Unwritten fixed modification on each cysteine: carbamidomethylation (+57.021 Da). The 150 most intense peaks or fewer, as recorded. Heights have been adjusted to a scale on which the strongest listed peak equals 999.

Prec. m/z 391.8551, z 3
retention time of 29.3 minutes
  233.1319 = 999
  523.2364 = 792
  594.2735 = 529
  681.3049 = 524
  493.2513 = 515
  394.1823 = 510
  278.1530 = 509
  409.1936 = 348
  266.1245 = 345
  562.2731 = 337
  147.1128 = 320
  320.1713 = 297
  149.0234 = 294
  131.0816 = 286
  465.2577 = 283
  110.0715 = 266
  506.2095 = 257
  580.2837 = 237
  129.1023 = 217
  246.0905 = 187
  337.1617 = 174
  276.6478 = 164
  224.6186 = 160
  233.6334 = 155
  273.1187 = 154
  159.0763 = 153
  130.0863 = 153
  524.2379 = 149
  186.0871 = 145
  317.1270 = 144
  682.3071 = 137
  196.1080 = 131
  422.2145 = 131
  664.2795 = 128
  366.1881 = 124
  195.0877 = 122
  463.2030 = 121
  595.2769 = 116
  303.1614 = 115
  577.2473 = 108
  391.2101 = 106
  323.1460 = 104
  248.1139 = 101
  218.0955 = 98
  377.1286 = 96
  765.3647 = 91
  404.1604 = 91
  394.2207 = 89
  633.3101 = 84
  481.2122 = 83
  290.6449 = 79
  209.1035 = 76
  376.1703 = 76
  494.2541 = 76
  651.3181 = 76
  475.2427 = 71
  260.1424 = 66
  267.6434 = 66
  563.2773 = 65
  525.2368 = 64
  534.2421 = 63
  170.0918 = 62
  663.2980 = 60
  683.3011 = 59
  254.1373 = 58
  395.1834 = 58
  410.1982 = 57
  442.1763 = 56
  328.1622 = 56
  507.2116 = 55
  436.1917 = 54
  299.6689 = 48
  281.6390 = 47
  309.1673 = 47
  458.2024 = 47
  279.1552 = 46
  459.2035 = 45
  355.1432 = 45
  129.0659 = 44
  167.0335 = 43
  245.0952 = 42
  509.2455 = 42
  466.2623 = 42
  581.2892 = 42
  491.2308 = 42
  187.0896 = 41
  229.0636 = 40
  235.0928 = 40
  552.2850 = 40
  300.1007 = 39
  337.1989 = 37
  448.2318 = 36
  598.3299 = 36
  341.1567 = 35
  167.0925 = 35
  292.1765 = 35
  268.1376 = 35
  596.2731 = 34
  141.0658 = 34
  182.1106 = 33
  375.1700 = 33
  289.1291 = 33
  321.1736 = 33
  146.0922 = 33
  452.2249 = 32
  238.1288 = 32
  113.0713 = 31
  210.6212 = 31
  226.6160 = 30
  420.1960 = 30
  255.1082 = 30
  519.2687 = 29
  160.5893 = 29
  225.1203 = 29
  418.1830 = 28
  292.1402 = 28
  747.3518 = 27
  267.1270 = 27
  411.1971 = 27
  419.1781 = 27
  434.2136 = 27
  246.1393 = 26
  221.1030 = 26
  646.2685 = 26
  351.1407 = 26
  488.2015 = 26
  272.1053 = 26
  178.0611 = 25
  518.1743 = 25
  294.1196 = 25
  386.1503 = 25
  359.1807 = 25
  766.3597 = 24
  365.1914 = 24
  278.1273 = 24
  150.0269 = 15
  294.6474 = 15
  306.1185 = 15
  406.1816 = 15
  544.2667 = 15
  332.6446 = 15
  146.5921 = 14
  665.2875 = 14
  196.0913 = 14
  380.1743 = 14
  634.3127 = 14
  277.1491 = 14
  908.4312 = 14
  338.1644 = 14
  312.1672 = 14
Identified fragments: [(147.1128, "y1"), (278.1530, "y2"), (409.1936, "y3"), (523.2364, "y4"), (594.2735, "y5"), (681.3049, "y6"), (341.1567, "y6++"), (908.4312, "y9"), (129.0659, "b2"), (266.1245, "b3"), (337.1617, "b4"), (394.1823, "b5"), (493.2513, "b6"), (580.2837, "b7"), (290.6449, "b7++"), (651.3181, "b8"), (765.3647, "b9"), (129.1023, "y1-H2O"), (130.0863, "y1-NH3"), (260.1424, "y2-H2O"), (506.2095, "y4-NH3"), (577.2473, "y5-NH3"), (289.1291, "y5-NH3++"), (663.2980, "y6-H2O"), (664.2795, "y6-NH3"), (332.6446, "y6-NH3++"), (248.1139, "b3-H2O"), (376.1703, "b5-H2O"), (475.2427, "b6-H2O"), (562.2731, "b7-H2O"), (281.6390, "b7-H2O++"), (633.3101, "b8-H2O"), (747.3518, "b9-H2O"), (238.1288, "a3"), (309.1673, "a4"), (366.1881, "a5"), (465.2577, "a6"), (552.2850, "a7"), (131.0816, "internal SA-CO"), (141.0658, "internal SA-H2O"), (159.0763, "internal SA"), (167.0925, "internal GH-CO"), (186.0871, "internal AN"), (195.0877, "internal GH"), (209.1035, "internal HA"), (218.0955, "internal NM-CO"), (246.0905, "internal NM"), (255.1082, "internal SAN-H2O"), (273.1187, "internal SAN"), (317.1270, "internal ANM"), (323.1460, "internal GHAG"), (365.1914, "internal HAGV"), (377.1286, "internal NMM"), (404.1604, "internal SANM"), (110.0715, "imm H"), (187.0896, "internal AN isotope"), (196.0913, "internal GH isotope"), (267.1270, "b3 isotope"), (279.1552, "y2 isotope"), (338.1644, "b4 isotope"), (395.1834, "b5 isotope"), (410.1982, "y3 isotope"), (466.2623, "a6 isotope"), (494.2541, "b6 isotope"), (507.2116, "y4-NH3 isotope"), (524.2379, "y4 isotope"), (525.2368, "y4 2nd isotope"), (563.2773, "b7-H2O isotope"), (581.2892, "b7 isotope"), (595.2769, "y5 isotope"), (634.3127, "b8-H2O isotope"), (665.2875, "y6-NH3 isotope"), (682.3071, "y6 isotope")]
Candidate: AGHAGVSANMMK (confident)
Modifications: none
Formula: C47H80N16O15S2
Monoisotopic mass: 1172.5430 Da
Mass error: +0.4 ppm
Bond coverage: 10 of 11
Species: Homo sapiens

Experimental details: The sample comes from Homo sapiens. Fragmented by HCD.